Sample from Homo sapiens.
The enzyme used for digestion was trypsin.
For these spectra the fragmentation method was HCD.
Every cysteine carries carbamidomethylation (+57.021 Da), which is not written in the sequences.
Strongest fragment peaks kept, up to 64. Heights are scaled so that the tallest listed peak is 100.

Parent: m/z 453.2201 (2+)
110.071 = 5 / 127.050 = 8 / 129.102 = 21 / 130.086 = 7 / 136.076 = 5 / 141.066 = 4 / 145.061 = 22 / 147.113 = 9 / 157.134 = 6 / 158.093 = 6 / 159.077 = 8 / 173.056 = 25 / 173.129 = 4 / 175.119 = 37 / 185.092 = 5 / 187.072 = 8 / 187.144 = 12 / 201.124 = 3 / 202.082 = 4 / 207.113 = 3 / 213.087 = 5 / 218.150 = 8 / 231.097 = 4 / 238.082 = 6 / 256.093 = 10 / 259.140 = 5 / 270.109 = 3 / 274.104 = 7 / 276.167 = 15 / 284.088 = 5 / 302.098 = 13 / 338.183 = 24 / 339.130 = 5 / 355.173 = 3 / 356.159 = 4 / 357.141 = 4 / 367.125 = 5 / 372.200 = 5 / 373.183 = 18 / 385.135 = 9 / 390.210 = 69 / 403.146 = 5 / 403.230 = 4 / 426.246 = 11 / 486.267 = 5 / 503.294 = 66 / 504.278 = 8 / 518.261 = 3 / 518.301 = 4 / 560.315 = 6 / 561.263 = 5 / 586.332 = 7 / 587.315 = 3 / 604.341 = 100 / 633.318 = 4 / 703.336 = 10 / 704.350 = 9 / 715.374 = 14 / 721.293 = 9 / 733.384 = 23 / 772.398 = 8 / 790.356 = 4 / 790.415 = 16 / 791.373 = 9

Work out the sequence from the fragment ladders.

Since the precursor at m/z 453.2201 has charge 2+, its neutral mass is 904.426 Da.

y series, reading in from the C-terminus, initial value water plus a proton (19.018):
y1 175.119: +156.101 = R
y2 276.167: +101.048 = T
y3 390.210: +114.043 = N
y4 503.294: +113.084 = L/I
y5 604.341: +101.047 = T
y6 733.384: +129.043 = E
Remaining mass between the last y ion and MH+: 172.05 = a gap, perhaps D + G

b series read N-terminus first; origin at a proton (1.007):
b2 173.056: +172.049 = a gap, perhaps D + G
b3 302.098: +129.042 = E
b4 403.146: +101.048 = T

These steps get as far as [172.049 Da]ETLNTR, leaving the gaps open. Read L as L or I.

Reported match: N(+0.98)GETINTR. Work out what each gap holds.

172.049 = N(+0.98)G (calculated 172.048)
Total: 904.425 Da calculated, 904.426 Da from the precursor.

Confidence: 0.99
Peak assignments:
* 175.119 = y1
* 276.167 = y2
* 390.210 = y3
* 503.294 = y4
* 604.341 = y5
* 733.384 = y6
* 173.056 = b2
* 302.098 = b3
* 403.146 = b4
* 158.093 = y1-NH3
* 259.140 = y2-NH3
* 372.200 = y3-H2O
* 373.183 = y3-NH3
* 486.267 = y4-NH3
* 586.332 = y5-H2O
* 587.315 = y5-NH3
* 715.374 = y6-H2O
* 772.398 = y7-H2O
* 284.088 = b3-H2O
* 385.135 = b4-H2O
* 145.061 = a2
* 274.104 = a3
* 159.077 = int(GE-CO)
* 187.072 = int(GE)
* 213.087 = int(ET-H2O)
* 231.097 = int(ET)